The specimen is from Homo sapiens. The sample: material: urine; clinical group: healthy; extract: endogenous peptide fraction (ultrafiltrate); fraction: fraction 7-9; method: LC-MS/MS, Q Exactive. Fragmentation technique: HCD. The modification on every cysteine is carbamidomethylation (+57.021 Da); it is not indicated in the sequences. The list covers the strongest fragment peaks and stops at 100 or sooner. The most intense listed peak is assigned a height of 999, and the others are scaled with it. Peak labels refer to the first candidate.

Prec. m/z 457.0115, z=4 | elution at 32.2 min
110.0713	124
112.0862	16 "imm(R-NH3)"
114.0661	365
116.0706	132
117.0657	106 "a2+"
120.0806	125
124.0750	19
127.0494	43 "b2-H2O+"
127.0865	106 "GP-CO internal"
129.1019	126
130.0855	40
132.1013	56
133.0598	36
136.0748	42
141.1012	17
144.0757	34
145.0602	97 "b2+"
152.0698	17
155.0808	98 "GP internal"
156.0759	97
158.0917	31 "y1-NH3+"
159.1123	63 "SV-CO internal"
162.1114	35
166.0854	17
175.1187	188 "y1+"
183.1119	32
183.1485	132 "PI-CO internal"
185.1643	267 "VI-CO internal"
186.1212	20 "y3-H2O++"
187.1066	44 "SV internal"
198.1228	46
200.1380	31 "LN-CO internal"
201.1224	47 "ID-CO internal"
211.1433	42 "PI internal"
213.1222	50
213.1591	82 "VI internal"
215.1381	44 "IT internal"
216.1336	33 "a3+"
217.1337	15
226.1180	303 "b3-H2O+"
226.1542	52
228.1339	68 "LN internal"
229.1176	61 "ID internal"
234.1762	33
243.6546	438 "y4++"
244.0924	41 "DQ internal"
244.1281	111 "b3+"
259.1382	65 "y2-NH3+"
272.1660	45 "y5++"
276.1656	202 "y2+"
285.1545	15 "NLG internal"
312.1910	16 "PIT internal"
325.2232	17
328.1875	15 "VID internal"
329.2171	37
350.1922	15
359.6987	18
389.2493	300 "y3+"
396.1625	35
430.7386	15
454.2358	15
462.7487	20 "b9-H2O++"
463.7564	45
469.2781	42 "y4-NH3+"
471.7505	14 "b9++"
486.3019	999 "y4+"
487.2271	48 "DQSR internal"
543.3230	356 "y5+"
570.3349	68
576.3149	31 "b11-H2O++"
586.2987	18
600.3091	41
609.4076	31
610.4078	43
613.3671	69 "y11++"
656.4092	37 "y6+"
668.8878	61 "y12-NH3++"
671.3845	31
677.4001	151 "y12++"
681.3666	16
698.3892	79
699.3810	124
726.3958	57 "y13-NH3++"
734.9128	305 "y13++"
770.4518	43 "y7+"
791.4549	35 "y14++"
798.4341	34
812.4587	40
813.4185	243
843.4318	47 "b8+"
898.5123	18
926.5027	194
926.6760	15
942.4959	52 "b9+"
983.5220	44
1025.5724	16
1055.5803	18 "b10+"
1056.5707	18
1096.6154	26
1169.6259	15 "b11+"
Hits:
#1 GSVIDQSRVLNLGPITR - 0.99
Modifications: none | Calculated monoisotopic mass: 1824.0217 Da | Explained intensity: 67% | Backbone bonds with an ion: 14 of 16 | Taxon: Homo sapiens | Measured neutral mass: 1824.017 Da | Residues whose order the peaks leave open: G1-S2, S7-R8